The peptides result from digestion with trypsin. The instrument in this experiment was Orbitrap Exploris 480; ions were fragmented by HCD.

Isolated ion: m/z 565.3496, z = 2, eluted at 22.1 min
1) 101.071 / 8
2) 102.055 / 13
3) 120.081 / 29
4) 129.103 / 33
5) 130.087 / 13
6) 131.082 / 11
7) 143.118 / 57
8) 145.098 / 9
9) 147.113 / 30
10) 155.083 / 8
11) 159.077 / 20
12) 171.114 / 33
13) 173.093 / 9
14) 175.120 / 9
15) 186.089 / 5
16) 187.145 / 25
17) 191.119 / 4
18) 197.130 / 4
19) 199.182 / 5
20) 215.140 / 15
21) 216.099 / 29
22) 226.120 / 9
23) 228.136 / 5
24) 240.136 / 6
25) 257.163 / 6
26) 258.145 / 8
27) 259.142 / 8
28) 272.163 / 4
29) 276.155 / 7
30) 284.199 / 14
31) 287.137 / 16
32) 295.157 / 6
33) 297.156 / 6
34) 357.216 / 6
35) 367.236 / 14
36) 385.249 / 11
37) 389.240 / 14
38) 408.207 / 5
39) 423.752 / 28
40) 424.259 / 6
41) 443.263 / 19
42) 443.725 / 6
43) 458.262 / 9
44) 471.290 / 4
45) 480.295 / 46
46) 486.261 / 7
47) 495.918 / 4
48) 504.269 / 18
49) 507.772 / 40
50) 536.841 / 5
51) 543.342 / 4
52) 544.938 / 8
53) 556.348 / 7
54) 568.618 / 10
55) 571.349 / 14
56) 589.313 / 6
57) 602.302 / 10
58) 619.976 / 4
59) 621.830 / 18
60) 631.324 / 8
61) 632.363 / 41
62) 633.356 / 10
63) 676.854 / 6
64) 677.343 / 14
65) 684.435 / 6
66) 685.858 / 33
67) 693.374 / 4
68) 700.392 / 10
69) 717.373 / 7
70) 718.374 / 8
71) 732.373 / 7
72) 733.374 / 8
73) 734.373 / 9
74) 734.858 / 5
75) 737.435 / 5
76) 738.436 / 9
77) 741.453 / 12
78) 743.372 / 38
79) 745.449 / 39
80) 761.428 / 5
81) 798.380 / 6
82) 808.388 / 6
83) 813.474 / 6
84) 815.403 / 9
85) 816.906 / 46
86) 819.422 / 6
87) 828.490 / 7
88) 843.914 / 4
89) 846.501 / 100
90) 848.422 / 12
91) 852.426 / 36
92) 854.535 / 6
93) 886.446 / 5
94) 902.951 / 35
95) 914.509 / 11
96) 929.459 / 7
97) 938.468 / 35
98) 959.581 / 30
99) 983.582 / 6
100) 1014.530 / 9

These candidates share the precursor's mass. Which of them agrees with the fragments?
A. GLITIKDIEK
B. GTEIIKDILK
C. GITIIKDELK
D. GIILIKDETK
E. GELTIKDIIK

GLITIKDIEK, labeled A. The number of matched b and y ions is 17 for A, 4 for B, 13 for C, 9 for D and 3 for E.

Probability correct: 0.99
Assignments: 147.113 is y1, 276.155 is y2, 389.240 is y3, 504.269 is y4, 632.363 is y5, 745.449 is y6, 846.501 is y7, 423.752 is y7(2+), 959.581 is y8, 480.295 is y8(2+), 536.841 is y9(2+), 171.114 is b2, 284.199 is b3, 385.249 is b4, 741.453 is b7, 854.535 is b8, 983.582 is b9, 129.103 is y1-18, 130.087 is y1-17, 258.145 is y2-18, 486.261 is y4-18, 828.490 is y7-18, 471.290 is y8-18(2+), 367.236 is b4-18, 143.118 is a2, 556.348 is precursor-18(2+), 357.216 is int. IKD, 458.262 is int. TIKD, 102.055 is immonium E
Probable co-eluting peptide: TGGAVATAFDQIDKAPEERER (4+), giving 159.077 is b2, 175.120 is y1, 216.099 is b3, 287.137 is b4, 815.403 is y6, 886.446 is y7